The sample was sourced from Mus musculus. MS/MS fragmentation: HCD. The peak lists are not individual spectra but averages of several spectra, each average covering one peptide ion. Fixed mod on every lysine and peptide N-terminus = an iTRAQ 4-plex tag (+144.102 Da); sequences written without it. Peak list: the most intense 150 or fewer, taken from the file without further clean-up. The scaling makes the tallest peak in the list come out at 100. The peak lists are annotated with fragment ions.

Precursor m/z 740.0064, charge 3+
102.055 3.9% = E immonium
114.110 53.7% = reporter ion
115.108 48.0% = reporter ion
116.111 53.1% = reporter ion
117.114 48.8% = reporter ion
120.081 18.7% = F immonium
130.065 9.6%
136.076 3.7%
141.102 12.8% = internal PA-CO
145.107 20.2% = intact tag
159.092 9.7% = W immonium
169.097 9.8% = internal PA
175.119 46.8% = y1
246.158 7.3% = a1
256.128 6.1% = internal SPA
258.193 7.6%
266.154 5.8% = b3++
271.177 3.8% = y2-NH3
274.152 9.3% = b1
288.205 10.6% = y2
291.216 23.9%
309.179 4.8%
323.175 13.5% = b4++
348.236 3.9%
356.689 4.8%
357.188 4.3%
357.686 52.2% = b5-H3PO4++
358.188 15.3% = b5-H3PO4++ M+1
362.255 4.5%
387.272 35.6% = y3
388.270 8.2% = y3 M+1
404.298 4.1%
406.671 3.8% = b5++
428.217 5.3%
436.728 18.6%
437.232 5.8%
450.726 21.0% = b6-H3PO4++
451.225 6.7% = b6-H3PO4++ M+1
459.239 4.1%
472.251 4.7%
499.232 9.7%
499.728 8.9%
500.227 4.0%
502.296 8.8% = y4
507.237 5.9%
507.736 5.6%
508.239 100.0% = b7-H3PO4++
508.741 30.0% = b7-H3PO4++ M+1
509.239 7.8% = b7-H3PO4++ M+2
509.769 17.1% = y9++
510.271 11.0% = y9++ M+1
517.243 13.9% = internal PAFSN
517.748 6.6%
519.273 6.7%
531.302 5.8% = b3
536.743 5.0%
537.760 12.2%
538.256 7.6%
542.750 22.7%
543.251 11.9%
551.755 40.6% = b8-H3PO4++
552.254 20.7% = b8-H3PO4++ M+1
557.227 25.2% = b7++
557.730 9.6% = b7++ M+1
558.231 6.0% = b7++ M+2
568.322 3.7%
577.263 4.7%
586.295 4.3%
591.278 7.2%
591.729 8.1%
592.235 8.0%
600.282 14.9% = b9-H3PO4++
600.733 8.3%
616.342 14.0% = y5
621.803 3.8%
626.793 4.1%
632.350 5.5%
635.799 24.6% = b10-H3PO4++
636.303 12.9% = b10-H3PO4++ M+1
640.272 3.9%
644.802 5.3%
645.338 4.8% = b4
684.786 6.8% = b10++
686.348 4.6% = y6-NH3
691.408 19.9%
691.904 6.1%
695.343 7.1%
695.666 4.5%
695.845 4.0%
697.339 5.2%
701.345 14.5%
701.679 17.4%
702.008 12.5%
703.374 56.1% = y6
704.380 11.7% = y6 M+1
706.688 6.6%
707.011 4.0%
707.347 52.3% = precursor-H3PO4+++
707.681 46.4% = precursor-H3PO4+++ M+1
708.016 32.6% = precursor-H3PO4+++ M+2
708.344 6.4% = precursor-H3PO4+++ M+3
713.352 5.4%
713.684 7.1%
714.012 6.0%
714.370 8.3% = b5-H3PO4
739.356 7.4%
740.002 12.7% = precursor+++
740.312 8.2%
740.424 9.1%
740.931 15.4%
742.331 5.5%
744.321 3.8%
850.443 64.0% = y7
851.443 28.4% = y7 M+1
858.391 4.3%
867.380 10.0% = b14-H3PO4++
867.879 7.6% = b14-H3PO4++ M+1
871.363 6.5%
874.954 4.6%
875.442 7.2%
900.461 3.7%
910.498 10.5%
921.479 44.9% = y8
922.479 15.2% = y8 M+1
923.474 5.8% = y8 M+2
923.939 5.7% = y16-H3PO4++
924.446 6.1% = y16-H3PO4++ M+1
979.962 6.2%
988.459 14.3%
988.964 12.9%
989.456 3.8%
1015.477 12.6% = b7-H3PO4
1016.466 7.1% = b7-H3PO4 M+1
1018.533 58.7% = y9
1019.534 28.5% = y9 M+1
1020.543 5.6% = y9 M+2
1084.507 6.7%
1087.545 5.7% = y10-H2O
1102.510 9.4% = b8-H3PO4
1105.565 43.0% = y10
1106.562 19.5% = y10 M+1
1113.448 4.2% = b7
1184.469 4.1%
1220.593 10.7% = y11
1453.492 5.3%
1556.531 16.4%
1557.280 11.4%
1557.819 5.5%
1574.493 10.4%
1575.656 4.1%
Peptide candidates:
1. ETRNS(ph)WDSPAFSNDVIR (99%)
Mods: phosphorylation on S5 | Elemental formula: C89[13C]3H141N27[15N]O34P | Calculated mass: 2216.9974 Da | Bond coverage: 15 of 16 | Protein: IQ motif and SEC7 domain-containing protein 1 (Iqsec1, Q8R0S2) | Residues: 506-522 | Species: Mus musculus | Order taken from the database: T2-R3